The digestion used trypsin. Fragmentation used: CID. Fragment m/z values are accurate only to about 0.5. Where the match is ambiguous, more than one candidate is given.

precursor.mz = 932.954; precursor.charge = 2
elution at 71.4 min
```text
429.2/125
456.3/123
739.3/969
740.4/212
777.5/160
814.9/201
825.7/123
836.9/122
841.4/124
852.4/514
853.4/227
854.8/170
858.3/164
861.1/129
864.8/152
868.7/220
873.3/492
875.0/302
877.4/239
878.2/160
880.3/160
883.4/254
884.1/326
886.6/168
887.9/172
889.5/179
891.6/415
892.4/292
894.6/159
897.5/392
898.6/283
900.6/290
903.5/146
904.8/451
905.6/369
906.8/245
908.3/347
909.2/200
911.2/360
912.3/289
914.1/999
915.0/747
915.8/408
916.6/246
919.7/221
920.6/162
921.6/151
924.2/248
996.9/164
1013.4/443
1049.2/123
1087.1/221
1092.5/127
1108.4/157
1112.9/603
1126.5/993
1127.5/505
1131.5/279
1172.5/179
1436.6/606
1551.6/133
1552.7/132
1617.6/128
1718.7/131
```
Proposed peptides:
#1 SILDPGDSDIISTTTTTQ: leaning
Neutral mass: 1863.893 Da
Fragment annotation:
```text
429.2/125 "b4"
456.3/123 "unknown"
739.3/969 "y7"
740.4/212 "y7 isotope"
777.5/160 "unknown"
814.9/201 "unknown"
825.7/123 "unknown"
836.9/122 "unknown"
841.4/124 "unknown"
852.4/514 "y8"
853.4/227 "y8 isotope"
854.8/170 "unknown"
858.3/164 "unknown"
861.1/129 "unknown"
864.8/152 "unknown"
868.7/220 "unknown"
873.3/492 "unknown"
875.0/302 "unknown"
877.4/239 "unknown"
878.2/160 "unknown"
880.3/160 "unknown"
883.4/254 "unknown"
884.1/326 "unknown"
886.6/168 "unknown"
887.9/172 "unknown"
889.5/179 "unknown"
891.6/415 "unknown"
892.4/292 "unknown"
894.6/159 "unknown"
897.5/392 "unknown"
898.6/283 "unknown"
900.6/290 "unknown"
903.5/146 "unknown"
904.8/451 "unknown"
905.6/369 "unknown"
906.8/245 "unknown"
908.3/347 "unknown"
909.2/200 "unknown"
911.2/360 "unknown"
912.3/289 "unknown"
914.1/999 "unknown"
915.0/747 "unknown"
915.8/408 "unknown"
916.6/246 "unknown"
919.7/221 "unknown"
920.6/162 "unknown"
921.6/151 "unknown"
924.2/248 "prec-H2O²⁺"
996.9/164 "unknown"
1013.4/443 "b10"
1049.2/123 "unknown"
1087.1/221 "unknown"
1092.5/127 "unknown"
1108.4/157 "b11-H2O"
1112.9/603 "unknown"
1126.5/993 "b11"
1127.5/505 "b11 isotope"
1131.5/279 "unknown"
1172.5/179 "unknown"
1436.6/606 "y14"
1551.6/133 "y15"
1552.7/132 "y15 isotope"
1617.6/128 "b16"
1718.7/131 "b17"
```